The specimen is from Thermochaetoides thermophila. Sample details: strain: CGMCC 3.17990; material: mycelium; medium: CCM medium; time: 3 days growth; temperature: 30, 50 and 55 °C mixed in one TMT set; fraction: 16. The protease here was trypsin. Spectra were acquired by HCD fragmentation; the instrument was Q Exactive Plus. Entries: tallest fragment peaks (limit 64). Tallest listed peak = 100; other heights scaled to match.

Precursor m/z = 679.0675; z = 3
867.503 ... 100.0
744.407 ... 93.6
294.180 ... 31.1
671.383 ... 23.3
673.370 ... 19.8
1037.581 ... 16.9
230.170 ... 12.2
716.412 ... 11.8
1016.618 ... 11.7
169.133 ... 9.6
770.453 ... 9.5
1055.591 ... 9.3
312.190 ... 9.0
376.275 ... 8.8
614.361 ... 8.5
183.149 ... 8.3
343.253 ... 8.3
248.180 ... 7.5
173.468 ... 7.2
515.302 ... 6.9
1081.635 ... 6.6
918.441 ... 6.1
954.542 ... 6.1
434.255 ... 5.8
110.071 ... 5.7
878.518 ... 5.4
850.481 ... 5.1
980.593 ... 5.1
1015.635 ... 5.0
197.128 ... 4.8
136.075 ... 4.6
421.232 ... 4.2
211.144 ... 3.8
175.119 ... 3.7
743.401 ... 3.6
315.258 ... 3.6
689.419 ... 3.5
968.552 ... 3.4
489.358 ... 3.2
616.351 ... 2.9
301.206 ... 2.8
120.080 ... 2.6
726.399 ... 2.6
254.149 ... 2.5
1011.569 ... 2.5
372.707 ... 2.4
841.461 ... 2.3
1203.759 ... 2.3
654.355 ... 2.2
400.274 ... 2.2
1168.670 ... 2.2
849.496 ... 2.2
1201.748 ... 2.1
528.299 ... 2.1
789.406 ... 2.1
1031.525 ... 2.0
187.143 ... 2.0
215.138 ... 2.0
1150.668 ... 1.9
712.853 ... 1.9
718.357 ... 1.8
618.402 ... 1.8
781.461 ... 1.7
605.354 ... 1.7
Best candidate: [+229.1629]-AVDTGAPITIPVGPATLGR (90%)
Calculated monoisotopic mass: 2034.1676 Da
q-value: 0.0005
From protein: ATP synthase subunit beta (CTHT_0006240, G0RYC9)
Position in protein: 118-136
Organism: Chaetomium thermophilum
Peak annotations: {"175.119": "y1", "614.361": "y6", "671.383": "y7", "770.453": "y8", "867.503": "y9", "434.255": "y9²⁺", "980.593": "y10", "1081.635": "y11", "301.206": "b1", "400.274": "b2", "515.302": "b3", "616.351": "b4", "673.370": "b5", "744.407": "b6", "841.461": "b7", "954.542": "b8", "1055.591": "b9", "1168.670": "b10", "654.355": "y7-NH3", "849.496": "y9-H2O", "850.481": "y9-NH3", "726.399": "b6-H2O", "1037.581": "b9-H2O", "1150.668": "b10-H2O", "716.412": "a6", "169.133": "PV-CO internal", "183.149": "PI-CO internal", "187.143": "IT-CO internal", "197.128": "PV internal", "211.144": "PI internal", "215.138": "IT internal", "254.149": "PVG internal", "294.180": "PIT-H2O internal", "312.190": "PIT internal", "230.170": "cleaved tag"}